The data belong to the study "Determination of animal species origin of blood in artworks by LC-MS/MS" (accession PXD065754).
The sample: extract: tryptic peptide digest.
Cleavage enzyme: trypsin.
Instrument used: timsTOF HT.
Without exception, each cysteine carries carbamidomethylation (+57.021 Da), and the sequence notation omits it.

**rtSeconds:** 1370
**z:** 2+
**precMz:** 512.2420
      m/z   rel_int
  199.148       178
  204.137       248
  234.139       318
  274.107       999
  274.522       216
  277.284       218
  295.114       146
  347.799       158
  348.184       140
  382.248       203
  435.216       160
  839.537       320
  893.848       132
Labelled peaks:
274.107 b3
348.184 y3
435.216 y4
Possible peptides: {"SADAIMSNSK": "50%"}
Neutral mass: 1022.469 Da